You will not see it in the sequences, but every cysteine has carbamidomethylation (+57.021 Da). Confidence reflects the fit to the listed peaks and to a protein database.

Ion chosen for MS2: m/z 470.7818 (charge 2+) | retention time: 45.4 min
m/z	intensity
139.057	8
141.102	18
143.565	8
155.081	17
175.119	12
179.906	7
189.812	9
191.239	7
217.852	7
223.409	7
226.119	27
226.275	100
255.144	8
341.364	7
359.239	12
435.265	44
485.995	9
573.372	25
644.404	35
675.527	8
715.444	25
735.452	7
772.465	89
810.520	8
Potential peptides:
  APGAATLIAR: very high
Mods: none
Elemental formula: C41H73N13O12
Calculated mass: 939.5502 Da
Precursor error: -1.2 ppm
Matched intensity: 61%
Backbone bonds with an ion: 7 of 9
Precursor neutral mass: 939.549 Da
Order not fixed by the main ion series: T6-L7, I8-A9
Peak assignments: 772.47: y8, 435.27: y9++, 644.40: y6, 226.12: b3, 573.37: y5, 715.44: y7, 141.10: a2, 155.08: internal PG, 359.24: y3, 175.12: y1

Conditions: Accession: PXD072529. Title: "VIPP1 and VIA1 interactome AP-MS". The study's record names Synechocystis sp. PCC 6803 and Chlamydomonas reinhardtii. Sample details: extract: co-immunoprecipitation eluate, in-gel trypsin digest. The proteins had been digested by trypsin. Which fragmentation method? HCD.